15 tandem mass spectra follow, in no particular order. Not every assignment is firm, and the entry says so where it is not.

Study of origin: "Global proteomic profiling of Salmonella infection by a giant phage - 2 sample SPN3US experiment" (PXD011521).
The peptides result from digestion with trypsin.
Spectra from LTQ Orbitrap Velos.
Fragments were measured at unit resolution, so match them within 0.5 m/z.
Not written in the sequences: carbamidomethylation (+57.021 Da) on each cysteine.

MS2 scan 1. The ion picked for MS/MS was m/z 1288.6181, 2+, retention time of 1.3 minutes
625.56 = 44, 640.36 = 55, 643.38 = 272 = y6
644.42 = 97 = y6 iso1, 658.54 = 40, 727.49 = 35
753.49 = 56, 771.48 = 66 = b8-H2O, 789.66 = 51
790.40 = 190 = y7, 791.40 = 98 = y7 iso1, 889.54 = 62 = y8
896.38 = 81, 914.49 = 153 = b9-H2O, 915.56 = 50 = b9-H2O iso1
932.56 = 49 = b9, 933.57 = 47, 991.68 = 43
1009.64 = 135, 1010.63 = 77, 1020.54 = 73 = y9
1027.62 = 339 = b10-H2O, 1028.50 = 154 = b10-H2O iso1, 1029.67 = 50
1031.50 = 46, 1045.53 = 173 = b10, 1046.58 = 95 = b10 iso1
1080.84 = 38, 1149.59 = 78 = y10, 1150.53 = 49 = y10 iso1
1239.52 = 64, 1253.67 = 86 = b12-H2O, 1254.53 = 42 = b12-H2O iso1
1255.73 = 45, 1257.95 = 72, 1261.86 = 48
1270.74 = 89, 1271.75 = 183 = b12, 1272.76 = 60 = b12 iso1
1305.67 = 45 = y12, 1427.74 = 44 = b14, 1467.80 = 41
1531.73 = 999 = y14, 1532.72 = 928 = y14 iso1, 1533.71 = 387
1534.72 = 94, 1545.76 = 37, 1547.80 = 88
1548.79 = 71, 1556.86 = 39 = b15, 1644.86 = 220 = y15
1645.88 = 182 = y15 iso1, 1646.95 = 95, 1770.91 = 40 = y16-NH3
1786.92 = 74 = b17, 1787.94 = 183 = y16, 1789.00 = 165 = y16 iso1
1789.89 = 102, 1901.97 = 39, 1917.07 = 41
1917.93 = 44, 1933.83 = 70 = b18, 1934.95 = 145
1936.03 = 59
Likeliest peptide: TTDVTGTIE(me)LPEGVEMVM(ox)PGDNIK
How sure: 0.40

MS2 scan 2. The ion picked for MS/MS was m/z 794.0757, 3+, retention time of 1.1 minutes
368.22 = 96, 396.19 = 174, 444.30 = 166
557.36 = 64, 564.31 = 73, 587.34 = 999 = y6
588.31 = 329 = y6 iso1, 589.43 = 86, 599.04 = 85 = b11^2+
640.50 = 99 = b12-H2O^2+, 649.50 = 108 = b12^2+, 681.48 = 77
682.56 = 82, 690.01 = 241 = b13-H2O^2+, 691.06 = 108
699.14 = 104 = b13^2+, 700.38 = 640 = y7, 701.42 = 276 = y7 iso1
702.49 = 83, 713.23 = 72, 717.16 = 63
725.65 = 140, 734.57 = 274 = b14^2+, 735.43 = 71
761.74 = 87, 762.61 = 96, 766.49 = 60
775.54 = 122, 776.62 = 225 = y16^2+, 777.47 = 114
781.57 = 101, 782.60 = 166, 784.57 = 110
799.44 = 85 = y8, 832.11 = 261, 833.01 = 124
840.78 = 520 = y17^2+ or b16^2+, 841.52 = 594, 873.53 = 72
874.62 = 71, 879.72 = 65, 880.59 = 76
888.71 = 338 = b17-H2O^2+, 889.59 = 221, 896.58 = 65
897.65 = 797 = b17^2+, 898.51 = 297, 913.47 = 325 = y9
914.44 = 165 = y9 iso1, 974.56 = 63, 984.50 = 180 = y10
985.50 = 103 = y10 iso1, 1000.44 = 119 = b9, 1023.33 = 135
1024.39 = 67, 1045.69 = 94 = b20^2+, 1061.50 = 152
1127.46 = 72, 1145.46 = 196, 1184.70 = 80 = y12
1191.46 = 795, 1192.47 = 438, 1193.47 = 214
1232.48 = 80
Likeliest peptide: SQ(deam)TVHFQGNPVTVANVIPQAGSK
How sure: 0.40
Not ruled out: SQTVHFQGN(deam)PVTVANVIPQAGSK - 0.30; SQTVHFQ(deam)GNPVTVANVIPQAGSK - 0.20
Same sequence; the site is what is uncertain.

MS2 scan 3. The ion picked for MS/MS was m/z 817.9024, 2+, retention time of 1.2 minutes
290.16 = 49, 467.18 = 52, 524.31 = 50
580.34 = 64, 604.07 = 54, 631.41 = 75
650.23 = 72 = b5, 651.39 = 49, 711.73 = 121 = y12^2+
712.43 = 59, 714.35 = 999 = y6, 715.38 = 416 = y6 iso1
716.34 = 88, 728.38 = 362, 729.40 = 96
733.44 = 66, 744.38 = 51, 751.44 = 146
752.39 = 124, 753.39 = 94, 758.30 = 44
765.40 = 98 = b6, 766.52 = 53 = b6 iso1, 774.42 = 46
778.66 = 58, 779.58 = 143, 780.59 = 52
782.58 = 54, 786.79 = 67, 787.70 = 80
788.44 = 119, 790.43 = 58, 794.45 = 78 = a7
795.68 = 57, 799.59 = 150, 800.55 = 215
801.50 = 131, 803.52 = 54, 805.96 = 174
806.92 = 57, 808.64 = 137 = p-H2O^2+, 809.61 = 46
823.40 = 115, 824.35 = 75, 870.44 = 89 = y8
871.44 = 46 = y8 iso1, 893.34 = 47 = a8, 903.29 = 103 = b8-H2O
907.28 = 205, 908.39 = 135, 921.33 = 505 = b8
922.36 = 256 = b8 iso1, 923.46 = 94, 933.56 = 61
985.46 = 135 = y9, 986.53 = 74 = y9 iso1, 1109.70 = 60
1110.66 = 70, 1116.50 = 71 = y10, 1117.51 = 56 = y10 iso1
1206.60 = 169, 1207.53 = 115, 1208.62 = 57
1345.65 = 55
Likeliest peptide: VLYE(me)MDGVPEELAR
How sure: 0.40

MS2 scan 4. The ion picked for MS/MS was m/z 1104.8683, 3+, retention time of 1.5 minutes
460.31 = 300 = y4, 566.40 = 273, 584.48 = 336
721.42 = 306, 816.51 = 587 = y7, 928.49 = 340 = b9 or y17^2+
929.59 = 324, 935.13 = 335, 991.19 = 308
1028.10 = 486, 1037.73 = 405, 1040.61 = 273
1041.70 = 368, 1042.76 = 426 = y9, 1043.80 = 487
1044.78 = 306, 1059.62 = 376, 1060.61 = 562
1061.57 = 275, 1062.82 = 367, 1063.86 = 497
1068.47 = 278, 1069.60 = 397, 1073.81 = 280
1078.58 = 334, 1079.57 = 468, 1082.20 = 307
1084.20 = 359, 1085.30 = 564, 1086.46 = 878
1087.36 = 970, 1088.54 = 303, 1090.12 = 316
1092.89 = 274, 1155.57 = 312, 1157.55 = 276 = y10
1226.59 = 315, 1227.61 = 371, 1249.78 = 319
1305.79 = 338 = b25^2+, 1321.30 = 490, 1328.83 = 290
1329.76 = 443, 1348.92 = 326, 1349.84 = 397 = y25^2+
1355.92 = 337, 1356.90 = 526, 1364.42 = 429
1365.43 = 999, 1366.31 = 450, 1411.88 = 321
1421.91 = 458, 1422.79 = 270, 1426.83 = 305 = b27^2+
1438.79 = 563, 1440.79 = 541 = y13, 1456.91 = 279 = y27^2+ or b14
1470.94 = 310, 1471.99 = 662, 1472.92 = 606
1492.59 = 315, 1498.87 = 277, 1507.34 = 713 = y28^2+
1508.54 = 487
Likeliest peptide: NALTTLAQDQEASLGDN(deam)KPADDLLNLEGLDR picked at isotope +1
How sure: 0.45
Not ruled out: NALTTLAQDQ(deam)EASLGDNKPADDLLNLEGLDR picked at isotope +1 - 0.25; NALTTLAQ(deam)DQEASLGDNKPADDLLNLEGLDR picked at isotope +1 - 0.10

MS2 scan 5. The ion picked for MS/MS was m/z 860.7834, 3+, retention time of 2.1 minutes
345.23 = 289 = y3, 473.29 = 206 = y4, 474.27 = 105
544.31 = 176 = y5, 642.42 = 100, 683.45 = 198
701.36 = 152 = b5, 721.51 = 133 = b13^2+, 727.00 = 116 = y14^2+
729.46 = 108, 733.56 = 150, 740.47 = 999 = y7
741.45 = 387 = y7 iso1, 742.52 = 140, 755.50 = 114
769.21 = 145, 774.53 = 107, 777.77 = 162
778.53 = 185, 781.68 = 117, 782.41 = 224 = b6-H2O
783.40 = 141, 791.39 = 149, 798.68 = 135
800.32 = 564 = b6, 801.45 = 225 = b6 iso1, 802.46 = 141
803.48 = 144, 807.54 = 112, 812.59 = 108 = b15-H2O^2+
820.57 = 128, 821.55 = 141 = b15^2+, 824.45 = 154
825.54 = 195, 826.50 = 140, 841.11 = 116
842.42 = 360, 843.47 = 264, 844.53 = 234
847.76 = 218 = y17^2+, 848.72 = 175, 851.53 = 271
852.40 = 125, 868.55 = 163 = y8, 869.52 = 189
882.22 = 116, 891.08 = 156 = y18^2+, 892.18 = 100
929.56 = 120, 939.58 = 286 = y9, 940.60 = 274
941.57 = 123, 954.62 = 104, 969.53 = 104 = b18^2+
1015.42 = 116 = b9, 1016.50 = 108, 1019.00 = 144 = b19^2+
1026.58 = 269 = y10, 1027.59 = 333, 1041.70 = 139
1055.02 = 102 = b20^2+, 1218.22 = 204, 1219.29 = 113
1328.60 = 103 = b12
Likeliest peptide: Q(deam)WWQAVSGALAELLSAQPVAQPTK
How sure: 0.95
Not ruled out: QWWQ(deam)AVSGALAELLSAQPVAQPTK - 0.05
Same sequence; the site is what is uncertain.

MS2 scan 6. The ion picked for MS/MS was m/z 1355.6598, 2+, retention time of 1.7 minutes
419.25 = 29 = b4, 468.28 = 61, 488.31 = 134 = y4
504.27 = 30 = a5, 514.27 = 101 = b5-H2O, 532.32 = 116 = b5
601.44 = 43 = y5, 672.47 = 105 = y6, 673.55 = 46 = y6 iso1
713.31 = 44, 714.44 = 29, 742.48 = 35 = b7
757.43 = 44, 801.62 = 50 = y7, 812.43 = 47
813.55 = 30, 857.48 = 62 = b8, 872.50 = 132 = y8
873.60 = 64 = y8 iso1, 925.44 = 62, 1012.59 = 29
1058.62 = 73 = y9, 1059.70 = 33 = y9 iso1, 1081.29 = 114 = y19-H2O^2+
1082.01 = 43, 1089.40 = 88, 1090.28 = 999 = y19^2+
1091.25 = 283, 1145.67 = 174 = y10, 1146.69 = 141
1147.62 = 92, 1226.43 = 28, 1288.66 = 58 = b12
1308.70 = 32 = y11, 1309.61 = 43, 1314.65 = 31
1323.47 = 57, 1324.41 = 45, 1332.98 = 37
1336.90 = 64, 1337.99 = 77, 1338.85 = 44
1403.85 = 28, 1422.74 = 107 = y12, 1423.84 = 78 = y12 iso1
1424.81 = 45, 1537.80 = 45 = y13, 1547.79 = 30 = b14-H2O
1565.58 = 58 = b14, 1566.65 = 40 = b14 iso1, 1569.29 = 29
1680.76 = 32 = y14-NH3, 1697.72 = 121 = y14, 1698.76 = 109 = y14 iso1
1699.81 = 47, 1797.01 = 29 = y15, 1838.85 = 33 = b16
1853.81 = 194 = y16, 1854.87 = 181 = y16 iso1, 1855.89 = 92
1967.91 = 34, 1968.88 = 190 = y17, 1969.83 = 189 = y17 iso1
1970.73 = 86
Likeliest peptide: LM(ox)SAIPLN(deam)GVCDNYSWAEAISLLR
How sure: 0.98

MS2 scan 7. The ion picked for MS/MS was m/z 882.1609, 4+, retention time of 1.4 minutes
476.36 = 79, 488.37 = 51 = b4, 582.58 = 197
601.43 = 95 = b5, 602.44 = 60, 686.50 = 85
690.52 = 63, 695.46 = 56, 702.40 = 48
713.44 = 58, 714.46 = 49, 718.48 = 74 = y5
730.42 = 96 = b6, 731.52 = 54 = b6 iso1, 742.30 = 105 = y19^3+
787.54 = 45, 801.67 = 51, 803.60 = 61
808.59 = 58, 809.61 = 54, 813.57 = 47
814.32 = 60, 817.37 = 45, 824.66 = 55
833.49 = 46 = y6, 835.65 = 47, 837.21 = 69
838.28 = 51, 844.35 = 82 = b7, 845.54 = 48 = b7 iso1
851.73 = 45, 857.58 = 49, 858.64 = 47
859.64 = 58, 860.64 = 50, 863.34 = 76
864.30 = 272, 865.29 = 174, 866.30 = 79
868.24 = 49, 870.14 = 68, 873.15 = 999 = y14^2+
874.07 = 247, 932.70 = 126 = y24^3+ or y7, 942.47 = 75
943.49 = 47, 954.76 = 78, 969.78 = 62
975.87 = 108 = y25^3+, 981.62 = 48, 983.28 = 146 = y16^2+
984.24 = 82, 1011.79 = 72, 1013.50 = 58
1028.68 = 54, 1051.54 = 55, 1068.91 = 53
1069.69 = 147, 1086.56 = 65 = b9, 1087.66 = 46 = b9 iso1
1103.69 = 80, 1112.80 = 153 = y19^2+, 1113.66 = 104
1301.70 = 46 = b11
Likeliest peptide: LFNLLENNQSQSN(deam)GGYPPYNVELVDENHYR picked at isotope +1
How sure: 0.50
Not ruled out: LFNLLENNQSQSNGGYPPYN(deam)VELVDENHYR picked at isotope +1 - 0.35

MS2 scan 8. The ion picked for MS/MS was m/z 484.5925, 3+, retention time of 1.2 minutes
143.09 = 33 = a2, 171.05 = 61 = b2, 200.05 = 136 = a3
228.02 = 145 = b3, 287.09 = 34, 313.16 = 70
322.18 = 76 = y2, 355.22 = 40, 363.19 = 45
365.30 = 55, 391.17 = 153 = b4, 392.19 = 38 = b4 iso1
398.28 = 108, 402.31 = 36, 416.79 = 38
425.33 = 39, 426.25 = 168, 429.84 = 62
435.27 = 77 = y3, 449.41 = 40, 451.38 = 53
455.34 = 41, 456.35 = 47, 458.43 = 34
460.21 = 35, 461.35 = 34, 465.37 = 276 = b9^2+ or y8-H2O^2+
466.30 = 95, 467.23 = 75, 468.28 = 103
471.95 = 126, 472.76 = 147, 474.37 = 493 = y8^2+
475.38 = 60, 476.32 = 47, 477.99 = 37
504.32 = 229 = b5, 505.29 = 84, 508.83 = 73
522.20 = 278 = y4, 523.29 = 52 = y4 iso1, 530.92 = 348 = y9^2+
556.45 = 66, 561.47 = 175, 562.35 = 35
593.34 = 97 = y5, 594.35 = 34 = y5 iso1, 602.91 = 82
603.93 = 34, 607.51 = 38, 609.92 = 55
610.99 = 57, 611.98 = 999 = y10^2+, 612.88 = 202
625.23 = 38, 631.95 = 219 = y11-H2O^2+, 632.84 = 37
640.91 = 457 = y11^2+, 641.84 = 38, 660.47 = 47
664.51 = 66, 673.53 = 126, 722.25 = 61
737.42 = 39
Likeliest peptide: GIGYLPQEASIFR picked at isotope +1
How sure: 0.99

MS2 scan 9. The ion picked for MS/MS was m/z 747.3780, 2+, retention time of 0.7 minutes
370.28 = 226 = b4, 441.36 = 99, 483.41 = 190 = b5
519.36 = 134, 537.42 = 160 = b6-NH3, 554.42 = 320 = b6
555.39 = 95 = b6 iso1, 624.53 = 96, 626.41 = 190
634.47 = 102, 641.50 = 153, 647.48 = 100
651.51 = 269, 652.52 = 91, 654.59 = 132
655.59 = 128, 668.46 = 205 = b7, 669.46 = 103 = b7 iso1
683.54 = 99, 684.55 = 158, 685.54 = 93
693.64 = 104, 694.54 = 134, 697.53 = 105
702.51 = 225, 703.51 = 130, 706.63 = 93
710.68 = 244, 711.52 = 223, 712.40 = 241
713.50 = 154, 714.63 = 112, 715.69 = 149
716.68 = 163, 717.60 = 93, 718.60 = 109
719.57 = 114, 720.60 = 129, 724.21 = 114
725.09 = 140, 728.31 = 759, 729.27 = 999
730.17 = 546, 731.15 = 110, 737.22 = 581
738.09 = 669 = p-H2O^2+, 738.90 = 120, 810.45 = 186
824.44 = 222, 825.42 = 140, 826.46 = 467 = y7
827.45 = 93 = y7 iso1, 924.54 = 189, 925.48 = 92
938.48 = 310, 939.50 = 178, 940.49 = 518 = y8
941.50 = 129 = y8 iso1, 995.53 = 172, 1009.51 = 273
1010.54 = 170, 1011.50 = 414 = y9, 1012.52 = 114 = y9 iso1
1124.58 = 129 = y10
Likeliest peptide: AINALANP(ox)TTNSYK
How sure: 0.65

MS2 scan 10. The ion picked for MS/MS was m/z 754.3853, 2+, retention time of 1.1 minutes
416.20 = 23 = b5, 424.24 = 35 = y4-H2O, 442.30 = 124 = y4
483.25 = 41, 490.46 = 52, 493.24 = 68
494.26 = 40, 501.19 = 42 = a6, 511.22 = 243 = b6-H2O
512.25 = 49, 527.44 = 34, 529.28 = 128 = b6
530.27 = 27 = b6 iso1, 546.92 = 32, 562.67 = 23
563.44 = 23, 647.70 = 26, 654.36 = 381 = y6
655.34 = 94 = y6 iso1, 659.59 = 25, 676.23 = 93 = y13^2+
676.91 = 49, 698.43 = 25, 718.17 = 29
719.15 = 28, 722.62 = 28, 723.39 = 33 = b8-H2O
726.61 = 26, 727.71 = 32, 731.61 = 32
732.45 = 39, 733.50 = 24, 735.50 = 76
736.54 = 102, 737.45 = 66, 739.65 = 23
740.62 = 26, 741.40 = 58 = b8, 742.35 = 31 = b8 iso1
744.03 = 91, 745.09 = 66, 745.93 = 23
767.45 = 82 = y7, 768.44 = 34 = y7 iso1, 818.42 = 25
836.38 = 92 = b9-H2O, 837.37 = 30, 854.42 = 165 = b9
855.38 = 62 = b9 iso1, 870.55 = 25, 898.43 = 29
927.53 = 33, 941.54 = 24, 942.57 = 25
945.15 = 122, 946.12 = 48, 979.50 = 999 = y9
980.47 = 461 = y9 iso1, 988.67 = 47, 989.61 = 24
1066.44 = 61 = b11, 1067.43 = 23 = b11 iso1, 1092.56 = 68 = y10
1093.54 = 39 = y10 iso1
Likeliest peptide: GVGN(deam)SIPDIPDPVAR
How sure: 0.95

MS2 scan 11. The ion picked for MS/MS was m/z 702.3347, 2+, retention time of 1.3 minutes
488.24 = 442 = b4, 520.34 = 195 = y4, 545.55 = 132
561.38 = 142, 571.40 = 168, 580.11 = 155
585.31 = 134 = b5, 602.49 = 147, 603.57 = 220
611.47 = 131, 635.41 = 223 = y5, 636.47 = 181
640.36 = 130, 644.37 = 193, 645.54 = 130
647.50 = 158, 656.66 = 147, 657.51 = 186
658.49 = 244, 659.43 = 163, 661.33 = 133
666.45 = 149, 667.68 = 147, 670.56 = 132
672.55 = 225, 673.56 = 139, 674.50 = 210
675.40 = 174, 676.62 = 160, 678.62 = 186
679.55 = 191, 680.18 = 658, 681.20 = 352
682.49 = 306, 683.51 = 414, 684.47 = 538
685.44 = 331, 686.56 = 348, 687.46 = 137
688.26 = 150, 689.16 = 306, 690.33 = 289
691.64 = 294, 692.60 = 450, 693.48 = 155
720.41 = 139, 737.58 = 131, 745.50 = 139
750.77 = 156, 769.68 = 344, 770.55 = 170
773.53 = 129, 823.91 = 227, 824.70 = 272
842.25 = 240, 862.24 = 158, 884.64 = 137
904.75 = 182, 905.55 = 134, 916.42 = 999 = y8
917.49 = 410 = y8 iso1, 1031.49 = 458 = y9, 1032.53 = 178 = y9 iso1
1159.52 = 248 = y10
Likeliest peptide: (+26)-SMQDPIADMLTR
How sure: 0.85

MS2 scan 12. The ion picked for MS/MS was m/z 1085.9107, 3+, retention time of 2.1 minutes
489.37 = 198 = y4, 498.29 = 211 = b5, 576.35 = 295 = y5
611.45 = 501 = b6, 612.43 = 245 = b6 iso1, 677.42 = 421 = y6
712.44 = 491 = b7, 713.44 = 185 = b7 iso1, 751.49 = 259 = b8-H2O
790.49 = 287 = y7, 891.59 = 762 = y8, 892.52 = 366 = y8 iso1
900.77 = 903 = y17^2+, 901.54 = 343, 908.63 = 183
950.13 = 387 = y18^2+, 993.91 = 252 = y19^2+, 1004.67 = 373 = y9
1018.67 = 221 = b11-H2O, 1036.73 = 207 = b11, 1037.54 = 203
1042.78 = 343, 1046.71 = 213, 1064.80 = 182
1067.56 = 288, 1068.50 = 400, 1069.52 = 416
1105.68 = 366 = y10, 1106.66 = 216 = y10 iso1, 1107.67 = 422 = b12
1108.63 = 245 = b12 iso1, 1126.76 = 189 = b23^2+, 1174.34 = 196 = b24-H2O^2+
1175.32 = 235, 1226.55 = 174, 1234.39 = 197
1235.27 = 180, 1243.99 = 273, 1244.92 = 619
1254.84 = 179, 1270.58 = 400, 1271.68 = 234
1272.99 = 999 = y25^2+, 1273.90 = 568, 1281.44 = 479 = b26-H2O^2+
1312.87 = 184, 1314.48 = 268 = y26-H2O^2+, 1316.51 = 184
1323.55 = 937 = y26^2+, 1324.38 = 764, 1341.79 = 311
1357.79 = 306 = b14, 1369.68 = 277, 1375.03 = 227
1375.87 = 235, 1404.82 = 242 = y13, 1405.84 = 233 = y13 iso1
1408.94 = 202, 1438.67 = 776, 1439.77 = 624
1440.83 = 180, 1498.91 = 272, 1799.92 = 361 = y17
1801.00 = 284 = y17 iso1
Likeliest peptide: (fo)-LEVAGITGPVAAYSVPANIGELTLTLTSEVNK
How sure: 0.80

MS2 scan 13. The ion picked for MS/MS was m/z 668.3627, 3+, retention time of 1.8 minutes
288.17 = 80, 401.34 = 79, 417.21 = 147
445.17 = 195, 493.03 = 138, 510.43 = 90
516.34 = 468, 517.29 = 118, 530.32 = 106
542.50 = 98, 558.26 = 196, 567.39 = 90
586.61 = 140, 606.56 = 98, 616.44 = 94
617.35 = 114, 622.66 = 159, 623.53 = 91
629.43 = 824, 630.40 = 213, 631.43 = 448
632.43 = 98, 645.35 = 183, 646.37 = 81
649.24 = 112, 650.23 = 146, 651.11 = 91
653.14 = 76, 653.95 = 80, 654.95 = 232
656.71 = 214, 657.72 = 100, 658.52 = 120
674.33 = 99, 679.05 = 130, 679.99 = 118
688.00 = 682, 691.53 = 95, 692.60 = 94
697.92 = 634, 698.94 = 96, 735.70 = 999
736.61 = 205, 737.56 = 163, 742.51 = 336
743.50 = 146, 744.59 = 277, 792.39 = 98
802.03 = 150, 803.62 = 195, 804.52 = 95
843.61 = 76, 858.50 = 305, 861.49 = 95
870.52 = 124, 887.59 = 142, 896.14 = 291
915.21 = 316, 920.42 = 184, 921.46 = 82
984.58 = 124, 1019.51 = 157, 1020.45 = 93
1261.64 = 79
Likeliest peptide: unidentified

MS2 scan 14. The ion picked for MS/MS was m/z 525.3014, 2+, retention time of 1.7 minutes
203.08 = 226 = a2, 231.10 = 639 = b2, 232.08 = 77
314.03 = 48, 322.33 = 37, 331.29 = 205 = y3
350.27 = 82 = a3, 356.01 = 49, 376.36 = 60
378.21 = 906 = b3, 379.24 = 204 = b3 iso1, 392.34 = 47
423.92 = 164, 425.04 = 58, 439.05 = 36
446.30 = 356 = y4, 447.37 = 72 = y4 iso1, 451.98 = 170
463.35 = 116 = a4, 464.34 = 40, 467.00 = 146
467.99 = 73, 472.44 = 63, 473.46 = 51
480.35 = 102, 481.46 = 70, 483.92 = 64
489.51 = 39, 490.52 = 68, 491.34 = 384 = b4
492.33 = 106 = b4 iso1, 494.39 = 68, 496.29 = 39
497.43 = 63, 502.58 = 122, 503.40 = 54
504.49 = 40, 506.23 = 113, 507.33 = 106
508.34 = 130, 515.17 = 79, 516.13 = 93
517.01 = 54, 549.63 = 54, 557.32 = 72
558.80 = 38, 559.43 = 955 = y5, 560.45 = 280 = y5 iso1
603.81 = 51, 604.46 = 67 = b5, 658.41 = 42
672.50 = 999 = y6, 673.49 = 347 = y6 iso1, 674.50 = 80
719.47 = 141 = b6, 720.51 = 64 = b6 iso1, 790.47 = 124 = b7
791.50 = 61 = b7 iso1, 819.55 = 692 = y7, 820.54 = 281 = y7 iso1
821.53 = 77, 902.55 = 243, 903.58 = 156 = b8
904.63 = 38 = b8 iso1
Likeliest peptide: (+26)-FGFLLDALK
How sure: 0.85

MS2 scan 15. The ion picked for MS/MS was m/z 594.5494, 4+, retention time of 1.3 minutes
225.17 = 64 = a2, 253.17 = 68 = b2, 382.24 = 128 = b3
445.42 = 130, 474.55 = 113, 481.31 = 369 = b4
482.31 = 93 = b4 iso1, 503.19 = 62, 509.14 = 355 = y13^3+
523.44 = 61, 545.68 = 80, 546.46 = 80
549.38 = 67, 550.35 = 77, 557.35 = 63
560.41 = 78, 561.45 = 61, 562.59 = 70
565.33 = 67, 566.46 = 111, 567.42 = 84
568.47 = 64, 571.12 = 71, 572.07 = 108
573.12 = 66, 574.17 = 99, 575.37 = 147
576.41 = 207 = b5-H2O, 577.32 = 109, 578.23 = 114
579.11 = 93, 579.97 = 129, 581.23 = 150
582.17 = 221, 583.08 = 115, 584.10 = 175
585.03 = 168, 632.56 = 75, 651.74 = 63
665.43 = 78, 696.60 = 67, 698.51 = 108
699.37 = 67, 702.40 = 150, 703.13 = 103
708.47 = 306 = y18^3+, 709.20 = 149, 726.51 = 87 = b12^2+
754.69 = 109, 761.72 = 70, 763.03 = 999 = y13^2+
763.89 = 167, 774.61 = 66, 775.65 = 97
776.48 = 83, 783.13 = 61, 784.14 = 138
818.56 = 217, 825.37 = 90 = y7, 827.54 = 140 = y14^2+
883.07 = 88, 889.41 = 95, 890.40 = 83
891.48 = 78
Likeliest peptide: (+26)-ILEVLQEPDNHHVSAEDLYK
How sure: 0.80